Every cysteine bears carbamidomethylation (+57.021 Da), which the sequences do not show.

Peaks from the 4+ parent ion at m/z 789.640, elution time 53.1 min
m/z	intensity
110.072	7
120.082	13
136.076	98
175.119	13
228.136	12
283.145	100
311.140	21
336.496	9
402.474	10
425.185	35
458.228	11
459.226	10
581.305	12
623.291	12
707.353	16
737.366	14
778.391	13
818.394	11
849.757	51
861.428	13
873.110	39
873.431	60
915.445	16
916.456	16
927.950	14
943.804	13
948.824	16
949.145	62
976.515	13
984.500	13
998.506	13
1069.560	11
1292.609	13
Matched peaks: y1+ +R = 175.12 | y7+ = 707.35 | y8+ +A = 778.39 | y9+ +H = 915.45 | y9++ = 458.23 | y12++ +AQM = 623.29 | y17++ = 927.95 | y24+++ = 849.76 | y25+++ +A = 873.43 | y27+++ +NL = 949.15 | b2+ +YF = 311.14 | b3+ +N = 425.19 | a2+ = 283.15 | internal NL = 228.14 | immonium H = 110.07 | immonium F = 120.08 | immonium Y = 136.08 | y9+ isotope = 916.46
Candidate: YFNLASQGGHILAFYN(deam)LAQMHASGTGVMR
Conf.: toss-up
Alternative assignments: YFNLASQ(deam)GGHILAFYNLAQMHASGTGVMR - long shot; YFNLASQGGHILAFYNLAQMHASGTGVMR at M+1 - long shot
Source protein: Protein sel-1 homolog 1 (SEL1L, Q9UBV2)

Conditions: Organism of origin: Homo sapiens. Digestion enzyme: trypsin. Fragmentation mode: HCD.